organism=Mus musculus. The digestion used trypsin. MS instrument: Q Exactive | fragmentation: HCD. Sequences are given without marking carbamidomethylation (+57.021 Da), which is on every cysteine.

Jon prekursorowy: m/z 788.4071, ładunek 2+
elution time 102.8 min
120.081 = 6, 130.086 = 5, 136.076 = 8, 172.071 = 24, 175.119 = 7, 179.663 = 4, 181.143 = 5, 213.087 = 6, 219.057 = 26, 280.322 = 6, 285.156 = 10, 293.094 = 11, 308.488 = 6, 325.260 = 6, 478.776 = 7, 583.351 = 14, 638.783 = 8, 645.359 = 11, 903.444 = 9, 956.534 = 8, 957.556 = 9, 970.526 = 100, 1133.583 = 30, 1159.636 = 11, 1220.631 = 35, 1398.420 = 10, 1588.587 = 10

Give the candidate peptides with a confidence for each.
GNLASYPIDELVER
Confidence in the match: 0.99

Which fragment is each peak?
[(136.076, "Y immonium"), (172.071, "b2+"), (175.119, "y1+"), (285.156, "b3+"), (645.359, "y5+"), (970.526, "y8+"), (1133.583, "y9+")]

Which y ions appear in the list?
y1, y5, y8 and y9.

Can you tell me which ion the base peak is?
m/z 970.526 is labelled y8+, which refers to the last 8 residues (PIDELVER), charge 1+.

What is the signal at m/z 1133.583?
Peak m/z 1133.583 -> y9+: the last 9 residues (YPIDELVER), charge 1+.

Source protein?
Threonylcarbamoyladenosine tRNA methylthiotransferase (Cdkal1, Q91WE6), residues 227 to 240.